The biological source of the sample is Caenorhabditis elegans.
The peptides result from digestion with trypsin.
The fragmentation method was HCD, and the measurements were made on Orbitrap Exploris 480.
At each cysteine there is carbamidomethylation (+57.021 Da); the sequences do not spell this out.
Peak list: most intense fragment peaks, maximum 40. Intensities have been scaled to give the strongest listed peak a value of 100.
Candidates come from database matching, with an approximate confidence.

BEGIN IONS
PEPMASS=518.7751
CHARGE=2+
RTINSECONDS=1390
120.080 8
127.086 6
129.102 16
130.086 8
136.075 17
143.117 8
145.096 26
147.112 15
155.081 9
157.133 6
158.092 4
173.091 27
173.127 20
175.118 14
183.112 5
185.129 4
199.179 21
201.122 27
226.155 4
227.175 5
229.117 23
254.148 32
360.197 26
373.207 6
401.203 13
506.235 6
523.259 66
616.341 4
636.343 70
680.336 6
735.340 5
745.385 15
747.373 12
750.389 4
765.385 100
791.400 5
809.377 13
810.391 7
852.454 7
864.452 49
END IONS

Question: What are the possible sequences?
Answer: ATVEIYGQR
Certainty: 0.99

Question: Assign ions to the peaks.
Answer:
y1: 175.118
y3: 360.197
y4: 523.259
y5: 636.343
y6: 765.385
y7: 864.452
b2: 173.091
b4: 401.203
y1-NH3: 158.092
y4-NH3: 506.235
y6-H2O: 747.373
b2-H2O: 155.081
b3-H2O: 254.148
a2: 145.096
a4: 373.207
internal TV-CO: 173.127
internal TV-H2O: 183.112
internal TV: 201.122
internal VE: 229.117
imm Y: 136.075

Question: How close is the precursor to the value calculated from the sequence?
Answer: Calculated m/z: 518.7747; error: +0.7 ppm.

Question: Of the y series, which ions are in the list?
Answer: y1, y3, y4, y5, y6 and y7.